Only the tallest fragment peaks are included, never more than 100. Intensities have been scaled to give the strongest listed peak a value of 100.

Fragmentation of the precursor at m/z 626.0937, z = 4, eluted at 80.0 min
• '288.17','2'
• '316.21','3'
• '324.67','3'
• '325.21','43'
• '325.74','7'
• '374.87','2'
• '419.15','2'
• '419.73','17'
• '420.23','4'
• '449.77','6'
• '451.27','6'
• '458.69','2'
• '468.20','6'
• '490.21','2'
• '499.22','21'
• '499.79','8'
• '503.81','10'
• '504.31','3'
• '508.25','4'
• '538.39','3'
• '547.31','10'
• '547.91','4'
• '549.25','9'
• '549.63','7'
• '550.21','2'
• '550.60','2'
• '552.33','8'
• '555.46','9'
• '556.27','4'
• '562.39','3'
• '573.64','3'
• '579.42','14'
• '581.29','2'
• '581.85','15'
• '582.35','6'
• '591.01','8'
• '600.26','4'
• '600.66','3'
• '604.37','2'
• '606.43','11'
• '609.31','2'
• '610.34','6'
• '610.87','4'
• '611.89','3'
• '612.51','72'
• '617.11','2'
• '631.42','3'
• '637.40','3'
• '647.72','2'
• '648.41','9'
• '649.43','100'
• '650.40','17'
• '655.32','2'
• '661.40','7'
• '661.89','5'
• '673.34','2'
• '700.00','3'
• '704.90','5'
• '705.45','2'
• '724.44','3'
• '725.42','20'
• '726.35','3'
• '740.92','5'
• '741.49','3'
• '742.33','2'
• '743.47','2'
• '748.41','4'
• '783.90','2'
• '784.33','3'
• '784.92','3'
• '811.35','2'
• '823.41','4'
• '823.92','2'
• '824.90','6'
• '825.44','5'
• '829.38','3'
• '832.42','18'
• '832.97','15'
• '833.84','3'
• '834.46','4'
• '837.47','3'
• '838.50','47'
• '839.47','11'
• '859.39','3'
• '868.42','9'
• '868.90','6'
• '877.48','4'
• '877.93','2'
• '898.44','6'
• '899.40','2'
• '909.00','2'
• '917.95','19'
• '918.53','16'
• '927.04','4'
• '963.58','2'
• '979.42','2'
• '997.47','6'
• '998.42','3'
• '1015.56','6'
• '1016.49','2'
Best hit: [TMTpro]-AYGELPASSGGWSVSVPTK[TMTpro] - high
Theoretical neutral mass: 2500.3459 Da; Error: -0.1 ppm; Matched intensity: 44%; Bond coverage: 7 of 18; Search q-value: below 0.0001; Protein: Peptidase S8/S53 domain-containing protein (KY5_5080, A0A291QEW0); Residues: 829-847; Protein's organism: Streptomyces formicae
Fragment annotation:
649.43 y3
838.50 b5
325.21 y3++
725.42 b4
917.95 b16-H2O++
832.42 y14++
419.73 b5++
650.40 y3 isotope
581.85 b9-H2O++
839.47 b5 isotope
503.81 b7++
547.31 b8++
868.42 b15-H2O++
552.33 y2
451.27 y1
726.35 b4 isotope

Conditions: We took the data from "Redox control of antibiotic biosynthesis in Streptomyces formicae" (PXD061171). The sample derives from Streptomyces formicae. Experimental condition: material: whole-cell biomass; medium: SFM agar; time: 5 days growth. Proteolysis was carried out with trypsin. Tandem mass spectra were obtained on Orbitrap Eclipse by means of CID fragmentation. Fragment masses are of low resolution, good to about 0.5 m/z.